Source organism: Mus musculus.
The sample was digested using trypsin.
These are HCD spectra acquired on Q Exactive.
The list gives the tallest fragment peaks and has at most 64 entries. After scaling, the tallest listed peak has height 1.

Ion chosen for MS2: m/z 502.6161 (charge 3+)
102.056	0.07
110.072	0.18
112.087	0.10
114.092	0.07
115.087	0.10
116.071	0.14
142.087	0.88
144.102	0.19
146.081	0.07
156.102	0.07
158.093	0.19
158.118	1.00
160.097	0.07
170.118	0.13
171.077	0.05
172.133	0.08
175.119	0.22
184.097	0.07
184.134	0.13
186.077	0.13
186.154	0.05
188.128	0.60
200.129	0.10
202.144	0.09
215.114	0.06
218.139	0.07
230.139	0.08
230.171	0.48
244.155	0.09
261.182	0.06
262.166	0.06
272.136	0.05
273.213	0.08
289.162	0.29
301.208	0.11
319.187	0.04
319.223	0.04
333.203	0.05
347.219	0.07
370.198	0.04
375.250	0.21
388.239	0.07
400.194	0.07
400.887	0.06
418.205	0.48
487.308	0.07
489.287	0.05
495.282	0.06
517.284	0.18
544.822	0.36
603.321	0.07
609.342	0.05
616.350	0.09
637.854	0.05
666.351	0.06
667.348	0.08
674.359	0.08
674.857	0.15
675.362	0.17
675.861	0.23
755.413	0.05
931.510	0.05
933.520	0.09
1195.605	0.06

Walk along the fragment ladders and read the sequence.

The precursor at m/z 502.6161, charge 3+, has a neutral mass of 1504.826 Da.

y ions in order from the C-terminus, measured from water plus a proton (19.018):
y1 175.119: +156.101 = R
y 289.162: +114.043 = possibly N, or G + G
y 418.205: +129.043 = E
What remains between the final y ion and the whole peptide (MH+)? 1087.63 = an unresolved gap

Start at 1.007 (a proton) and follow the b series from the N-terminus:
b1 301.208: +300.201 = A with the terminal +229.16
b2 388.239: +87.031 = S
b3 517.284: +129.045 = E
b4 616.350: +99.066 = V

Across the two ladders, b 616.350 to the complement of y 418.205: 472.29 = a gap consistent with D + K(+229.16)

Combined: [+229.1629]-ASEV<472.29>E<114.043>R. These steps give only the mass of each gap.

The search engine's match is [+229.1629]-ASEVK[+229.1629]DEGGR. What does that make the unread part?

- K[+229.1629]D: calculated 472.285, observed 472.29
- GG: calculated 114.043, observed 114.043
Total: 1504.825 Da calculated, 1504.826 Da from the precursor.

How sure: very strong, 99%
Peak assignments:
ion	m/z
y4	418.21
tag ion	230.17
b6^2+	544.82
y3	289.16
y1	175.12
y1-17	158.09
b3	517.28
b1	301.21
imm R-17	112.09
b4	616.35
a1	273.21
y9^2+	603.32
imm E	102.06
b5^2+	487.31
b2	388.24
y4-18	400.19
y7^2+	495.28
y2-17	215.11
b7^2+	609.34
a3	489.29
y3-17	272.14
b8^2+	637.85